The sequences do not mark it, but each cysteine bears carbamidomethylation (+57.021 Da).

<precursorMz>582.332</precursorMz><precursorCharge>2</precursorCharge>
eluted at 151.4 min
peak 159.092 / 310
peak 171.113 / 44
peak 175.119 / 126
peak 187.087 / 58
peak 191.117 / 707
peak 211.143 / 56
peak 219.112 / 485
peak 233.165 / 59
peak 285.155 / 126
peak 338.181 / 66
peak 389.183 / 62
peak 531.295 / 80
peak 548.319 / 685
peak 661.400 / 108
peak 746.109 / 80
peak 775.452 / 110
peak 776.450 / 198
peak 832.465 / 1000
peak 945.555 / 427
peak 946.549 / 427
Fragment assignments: 175.119 is y1 +R, 338.181 is y2 +Y, 548.319 is y4 +PI, 661.400 is y5 +L, 775.452 is y6 +N, 832.465 is y7 +G, 945.555 is y8 +I, 219.112 is b2 +AF, 531.295 is y4-NH3, 191.117 is a2, 171.113 is internal IG, 211.143 is internal LP, 285.155 is internal IGN
Proposed sequence: AFIGNLPIYR, very strong, 99%
Monoisotopic mass: 1162.6499 Da; Order not fixed by the main ion series: A1-F2, P7-I8

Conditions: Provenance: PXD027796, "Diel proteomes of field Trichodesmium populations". Recorded for this sample: organism: Trichodesmium; material: colonies of mixed morphology; setting: open ocean surface, subtropical Atlantic; extract: SDS protein extract, tryptic digest. The peptides result from digestion with trypsin. What were the spectra measured on? Q Exactive HF.